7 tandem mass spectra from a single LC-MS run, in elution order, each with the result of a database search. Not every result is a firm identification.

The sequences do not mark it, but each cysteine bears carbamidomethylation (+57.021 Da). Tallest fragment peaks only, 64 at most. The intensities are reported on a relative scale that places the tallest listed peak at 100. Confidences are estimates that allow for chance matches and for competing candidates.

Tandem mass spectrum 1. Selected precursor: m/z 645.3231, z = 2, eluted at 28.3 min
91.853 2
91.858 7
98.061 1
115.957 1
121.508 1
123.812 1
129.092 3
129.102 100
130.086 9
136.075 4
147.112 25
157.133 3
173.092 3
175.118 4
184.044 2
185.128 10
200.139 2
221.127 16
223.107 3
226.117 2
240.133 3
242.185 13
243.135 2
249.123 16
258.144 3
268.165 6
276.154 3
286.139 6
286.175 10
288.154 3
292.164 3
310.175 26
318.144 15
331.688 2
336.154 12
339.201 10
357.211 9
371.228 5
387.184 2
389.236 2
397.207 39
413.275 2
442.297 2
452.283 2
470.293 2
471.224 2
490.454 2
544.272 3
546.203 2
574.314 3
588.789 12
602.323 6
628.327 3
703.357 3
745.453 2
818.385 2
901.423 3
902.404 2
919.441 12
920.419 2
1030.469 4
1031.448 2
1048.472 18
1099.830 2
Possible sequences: no peptide assigned

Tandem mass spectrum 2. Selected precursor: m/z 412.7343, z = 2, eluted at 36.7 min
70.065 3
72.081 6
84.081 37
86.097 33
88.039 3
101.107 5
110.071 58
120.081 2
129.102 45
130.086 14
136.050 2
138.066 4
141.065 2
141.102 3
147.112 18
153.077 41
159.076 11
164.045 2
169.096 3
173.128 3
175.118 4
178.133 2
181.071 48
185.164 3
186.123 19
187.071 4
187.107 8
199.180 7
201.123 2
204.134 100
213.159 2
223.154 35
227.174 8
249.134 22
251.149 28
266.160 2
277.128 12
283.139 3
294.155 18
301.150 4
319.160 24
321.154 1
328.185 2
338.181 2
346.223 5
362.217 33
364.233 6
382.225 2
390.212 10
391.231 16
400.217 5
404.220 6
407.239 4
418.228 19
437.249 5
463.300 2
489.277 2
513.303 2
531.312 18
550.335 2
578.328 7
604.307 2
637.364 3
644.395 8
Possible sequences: unknown

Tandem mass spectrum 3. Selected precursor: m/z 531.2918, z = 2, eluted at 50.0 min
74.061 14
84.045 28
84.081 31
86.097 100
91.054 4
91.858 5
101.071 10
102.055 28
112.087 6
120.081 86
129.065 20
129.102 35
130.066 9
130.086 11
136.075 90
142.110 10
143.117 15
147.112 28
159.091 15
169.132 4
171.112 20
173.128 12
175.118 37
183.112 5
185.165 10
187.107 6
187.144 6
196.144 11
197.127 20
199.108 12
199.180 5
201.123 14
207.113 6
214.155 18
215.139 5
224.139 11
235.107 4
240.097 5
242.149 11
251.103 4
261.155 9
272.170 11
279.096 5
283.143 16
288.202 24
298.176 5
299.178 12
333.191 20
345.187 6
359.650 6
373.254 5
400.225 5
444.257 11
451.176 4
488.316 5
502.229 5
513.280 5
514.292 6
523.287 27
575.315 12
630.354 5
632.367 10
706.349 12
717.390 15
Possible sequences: unassigned

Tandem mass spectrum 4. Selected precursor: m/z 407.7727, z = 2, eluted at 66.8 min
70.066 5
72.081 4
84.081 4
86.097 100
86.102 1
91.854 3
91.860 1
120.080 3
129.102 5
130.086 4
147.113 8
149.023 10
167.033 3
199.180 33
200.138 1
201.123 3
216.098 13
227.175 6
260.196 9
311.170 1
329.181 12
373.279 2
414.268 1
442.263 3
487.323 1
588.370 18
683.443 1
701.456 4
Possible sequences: {"LLTNILK": 0.65, "LLTNIIK": 0.15, "LITNILK": 0.15}
Peak annotations (best match): y1 at 147.11, y2 at 260.20, y3 at 373.28, y4 at 487.32, y5 at 588.37, y6 at 701.46, b2 at 227.18, b4 at 442.26, y1-H2O at 129.10, y1-NH3 at 130.09, y6-H2O at 683.44, a2 at 199.18, a4 at 414.27, int TN at 216.10, int LTN-H2O at 311.17, int LTN at 329.18, imm. K-NH3 at 84.08, imm. L/I at 86.10

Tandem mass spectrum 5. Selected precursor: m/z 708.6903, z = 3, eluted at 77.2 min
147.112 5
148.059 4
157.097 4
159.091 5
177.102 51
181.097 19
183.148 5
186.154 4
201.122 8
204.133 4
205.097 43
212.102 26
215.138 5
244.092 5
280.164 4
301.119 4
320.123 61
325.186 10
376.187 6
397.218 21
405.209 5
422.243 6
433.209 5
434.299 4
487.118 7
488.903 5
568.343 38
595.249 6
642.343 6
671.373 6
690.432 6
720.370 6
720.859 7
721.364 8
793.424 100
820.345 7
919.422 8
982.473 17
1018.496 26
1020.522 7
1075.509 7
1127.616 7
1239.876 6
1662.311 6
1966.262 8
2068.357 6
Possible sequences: no reliable match

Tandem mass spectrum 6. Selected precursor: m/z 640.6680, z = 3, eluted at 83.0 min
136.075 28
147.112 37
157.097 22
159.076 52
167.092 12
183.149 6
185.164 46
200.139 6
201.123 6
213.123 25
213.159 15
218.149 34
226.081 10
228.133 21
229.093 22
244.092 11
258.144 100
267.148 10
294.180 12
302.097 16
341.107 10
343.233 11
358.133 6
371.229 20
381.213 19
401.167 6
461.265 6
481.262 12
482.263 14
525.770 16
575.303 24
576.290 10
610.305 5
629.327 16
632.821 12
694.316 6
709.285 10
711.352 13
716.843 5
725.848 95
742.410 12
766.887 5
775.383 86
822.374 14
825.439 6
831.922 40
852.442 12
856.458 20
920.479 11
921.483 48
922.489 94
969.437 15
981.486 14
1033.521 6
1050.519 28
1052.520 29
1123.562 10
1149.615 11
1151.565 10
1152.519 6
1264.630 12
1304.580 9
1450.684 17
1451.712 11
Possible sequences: not identified

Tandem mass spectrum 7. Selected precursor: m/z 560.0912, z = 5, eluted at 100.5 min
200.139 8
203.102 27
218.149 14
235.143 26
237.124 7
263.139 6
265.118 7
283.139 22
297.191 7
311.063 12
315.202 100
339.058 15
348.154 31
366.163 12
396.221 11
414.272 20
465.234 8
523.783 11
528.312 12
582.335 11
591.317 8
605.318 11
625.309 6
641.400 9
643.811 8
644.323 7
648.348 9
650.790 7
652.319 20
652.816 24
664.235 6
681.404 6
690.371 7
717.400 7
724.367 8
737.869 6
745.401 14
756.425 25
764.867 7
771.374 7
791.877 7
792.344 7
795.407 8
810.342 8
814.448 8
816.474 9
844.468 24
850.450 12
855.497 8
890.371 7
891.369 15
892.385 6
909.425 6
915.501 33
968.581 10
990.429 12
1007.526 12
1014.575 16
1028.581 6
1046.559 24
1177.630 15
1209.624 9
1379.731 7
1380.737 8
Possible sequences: no reliable match

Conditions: The sample is from Saccharomyces cerevisiae. Benchmark study testing how statistical analysis affects the detection of differentially abundant proteins in label-free LC-MS/MS. Four samples with a constant yeast tryptic digest background were spiked with six proteins at different known amounts, and each sample was analysed in three acquisitions. This project holds the OpenMS analysis exported to mzTab. Experimental condition: strain: S288c (ATCC 204508); material: tryptic digest of whole cells with spiked-in protein digests; spike-in mixture: sample 1. The sample was digested using trypsin. Spectra from Q Exactive, fragmentation method HCD.